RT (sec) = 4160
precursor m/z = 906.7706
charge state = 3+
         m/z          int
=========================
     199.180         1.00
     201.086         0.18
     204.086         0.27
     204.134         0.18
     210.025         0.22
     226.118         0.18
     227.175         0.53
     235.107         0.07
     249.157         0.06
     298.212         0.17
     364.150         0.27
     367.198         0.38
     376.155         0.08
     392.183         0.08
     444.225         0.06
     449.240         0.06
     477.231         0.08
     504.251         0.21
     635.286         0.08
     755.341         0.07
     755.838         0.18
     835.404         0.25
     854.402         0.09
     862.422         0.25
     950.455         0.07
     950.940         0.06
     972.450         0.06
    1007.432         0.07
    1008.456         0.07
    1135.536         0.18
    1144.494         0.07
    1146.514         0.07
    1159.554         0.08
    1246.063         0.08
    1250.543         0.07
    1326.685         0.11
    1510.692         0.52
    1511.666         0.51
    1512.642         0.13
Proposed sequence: LIAEYLDFN[Deamidated]KPYDYHSIMHYGK
Chance of being right: 90%
PTMs: deamidation on N9 | Elemental formula: C128H180N28O36S | Calculated mass: 2717.2836 Da | Intensity explained: 64% | Cleavages seen: 13 of 21 | Protein match: Metalloendopeptidase (DPMN_149958, A0A9D4FCS7) | Location: 984-1005 | Organism: Dreissena polymorpha | Measured neutral mass: 2717.290 Da | Order not shown by the fragments: Y5-L6, F8-K10, P11-Y12, Y14-H15, S16-I17, G21-K22
Ions assigned: y2 204.134, y3 367.198, y4 504.251, y5 635.286, y7 835.404, y9 1135.536, y10 1250.543, y12 1510.692, y12^2+ 755.838, y15^2+ 950.940, y16^2+ 1008.456, y18^2+ 1146.514, b2 227.175, b3 298.212, a2 199.180, internal AE 201.086, internal AEY 364.150, internal YLD 392.183, internal IAEY 477.231

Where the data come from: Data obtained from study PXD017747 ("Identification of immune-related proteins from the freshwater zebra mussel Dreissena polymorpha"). Organism: Dreissena polymorpha. Digestion was done with trypsin. Source instrument: Q Exactive HF.